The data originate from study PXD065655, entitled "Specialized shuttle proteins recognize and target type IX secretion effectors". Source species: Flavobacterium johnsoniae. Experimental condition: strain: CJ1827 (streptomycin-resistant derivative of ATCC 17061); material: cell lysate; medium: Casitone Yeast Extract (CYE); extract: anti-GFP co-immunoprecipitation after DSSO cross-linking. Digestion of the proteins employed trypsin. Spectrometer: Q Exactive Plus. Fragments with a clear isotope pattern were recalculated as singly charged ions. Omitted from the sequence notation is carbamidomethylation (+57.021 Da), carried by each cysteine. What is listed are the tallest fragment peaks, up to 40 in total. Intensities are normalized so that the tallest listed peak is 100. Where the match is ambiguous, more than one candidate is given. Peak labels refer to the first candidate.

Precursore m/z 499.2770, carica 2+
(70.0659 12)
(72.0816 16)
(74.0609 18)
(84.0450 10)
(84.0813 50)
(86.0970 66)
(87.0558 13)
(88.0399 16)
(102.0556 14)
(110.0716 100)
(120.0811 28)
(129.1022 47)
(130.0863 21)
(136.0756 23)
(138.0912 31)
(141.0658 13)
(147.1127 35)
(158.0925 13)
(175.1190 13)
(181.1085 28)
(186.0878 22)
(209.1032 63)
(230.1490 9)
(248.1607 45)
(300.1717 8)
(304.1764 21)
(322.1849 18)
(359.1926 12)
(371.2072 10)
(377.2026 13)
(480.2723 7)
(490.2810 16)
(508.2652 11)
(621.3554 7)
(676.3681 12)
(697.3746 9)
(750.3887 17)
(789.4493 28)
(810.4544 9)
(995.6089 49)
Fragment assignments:
110.0716  imm. H
86.0970  imm. L/I
209.1032  b_2
84.0813  imm. K-NH3
129.1022  y_1-H2O
248.1607  y_2
147.1127  y_1
789.4493  y_6
181.1085  a_2
304.1764  b_3-H2O
130.0863  y_1-NH3
322.1849  b_3
74.0609  imm. T
750.3887  b_6
490.2810  y_4
102.0556  imm. E
377.2026  y_3
359.1926  y_3-H2O
676.3681  y_5
508.2652  b_4
371.2072  int(ALW)
84.0450  imm. E-H2O
230.1490  y_2-H2O
300.1717  int(LW)
480.2723  a_4
621.3554  b_5
Call: HALWIETK, 99%
Elemental formula: C47H72N12O12
Calculated mass: 996.5393 Da
Precursor mass error: +0.2 ppm
Matched intensity: 72%
Bond coverage: 6 of 7
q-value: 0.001
Termini: one end was not made by the enzyme
Residues the ladder does not order: H1-A2